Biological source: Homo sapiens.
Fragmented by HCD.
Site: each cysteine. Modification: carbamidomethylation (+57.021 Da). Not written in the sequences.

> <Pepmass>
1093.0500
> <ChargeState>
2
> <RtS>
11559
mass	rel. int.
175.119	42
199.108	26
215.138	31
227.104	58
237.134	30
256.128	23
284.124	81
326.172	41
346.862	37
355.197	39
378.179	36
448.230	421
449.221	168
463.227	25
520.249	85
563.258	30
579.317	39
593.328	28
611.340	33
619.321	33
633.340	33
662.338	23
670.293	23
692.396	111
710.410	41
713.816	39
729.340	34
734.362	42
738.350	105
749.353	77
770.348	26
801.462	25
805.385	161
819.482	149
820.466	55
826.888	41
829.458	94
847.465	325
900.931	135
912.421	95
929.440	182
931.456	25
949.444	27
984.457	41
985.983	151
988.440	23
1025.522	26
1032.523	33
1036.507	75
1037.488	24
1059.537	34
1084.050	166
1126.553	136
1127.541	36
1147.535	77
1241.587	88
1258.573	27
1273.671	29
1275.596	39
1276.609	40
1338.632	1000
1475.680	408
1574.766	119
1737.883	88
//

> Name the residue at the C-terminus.
That is arginine (R).

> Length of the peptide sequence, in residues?
Residues: 19.

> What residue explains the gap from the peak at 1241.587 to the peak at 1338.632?
A residue mass of 97.053, that of proline (P), matches the observed gap of 97.045.

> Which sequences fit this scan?
LTLGPEVHPDTIYSVDWSR 0.99

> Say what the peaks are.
{"175.12": "y1+", "448.23": "y3+", "563.26": "y4+", "749.35": "y6+", "912.42": "y7+", "1126.55": "y9+", "1241.59": "y10+", "1338.63": "y11+", "1475.68": "y12+", "738.35": "y12++", "1574.77": "y13+", "900.93": "y15++", "929.44": "y16++", "985.98": "y17++", "1036.51": "y18++", "215.14": "b2+", "611.34": "b6+", "710.41": "b7+", "847.47": "b8+", "1059.54": "b10+", "1273.67": "b12+", "1737.88": "b16+", "729.34": "y12-H2O++", "593.33": "b6-H2O+", "692.40": "b7-H2O+", "829.46": "b8-H2O+", "1084.05": "parent-H2O++", "199.11": "int PE-CO", "227.10": "int PE", "237.13": "int VH", "284.12": "int GPE", "326.17": "int PEV", "463.23": "int PEVH"}

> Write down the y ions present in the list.
y1, y3, y4, y6, y7, y9, y10, y11, y12, y13, y15, y16, y17 and y18.